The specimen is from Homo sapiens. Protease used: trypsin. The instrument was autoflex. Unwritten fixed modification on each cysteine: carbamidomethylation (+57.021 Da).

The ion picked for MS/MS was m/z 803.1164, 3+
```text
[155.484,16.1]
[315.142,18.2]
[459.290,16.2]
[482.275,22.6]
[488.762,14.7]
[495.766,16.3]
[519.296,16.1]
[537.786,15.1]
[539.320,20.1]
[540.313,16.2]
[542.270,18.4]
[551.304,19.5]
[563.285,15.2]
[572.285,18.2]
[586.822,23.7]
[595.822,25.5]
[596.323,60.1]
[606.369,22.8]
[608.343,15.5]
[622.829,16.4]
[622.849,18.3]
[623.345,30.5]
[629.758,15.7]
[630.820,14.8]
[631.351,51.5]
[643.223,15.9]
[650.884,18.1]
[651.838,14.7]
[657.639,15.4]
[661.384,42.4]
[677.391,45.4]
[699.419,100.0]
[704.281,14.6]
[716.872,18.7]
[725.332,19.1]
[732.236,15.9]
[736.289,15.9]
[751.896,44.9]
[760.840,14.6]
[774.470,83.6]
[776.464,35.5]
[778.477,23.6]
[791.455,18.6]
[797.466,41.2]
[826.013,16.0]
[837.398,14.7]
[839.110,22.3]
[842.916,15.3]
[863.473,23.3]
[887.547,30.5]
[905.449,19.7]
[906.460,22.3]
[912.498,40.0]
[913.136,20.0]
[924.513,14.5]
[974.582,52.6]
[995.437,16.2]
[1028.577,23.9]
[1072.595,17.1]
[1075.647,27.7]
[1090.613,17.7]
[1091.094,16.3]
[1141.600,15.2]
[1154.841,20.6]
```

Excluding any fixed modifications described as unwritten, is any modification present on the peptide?
None to report.

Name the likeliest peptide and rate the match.
LLNDQHLGVVTAATSLITTLAQK
Reliability: 99%

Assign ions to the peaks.
y4: 459.290
y6: 661.384
y7: 774.470
y8: 887.547
y9: 974.582
y10: 1075.647
y21++: 1091.094
b9++: 495.766
b11++: 595.822
b12++: 631.351
b18++: 924.513
y13-H2O++: 650.884
b10-NH3: 1072.595
b11-H2O++: 586.822
b12-NH3++: 622.829
b15-H2O++: 751.896

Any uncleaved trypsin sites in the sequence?
No missed cleavages.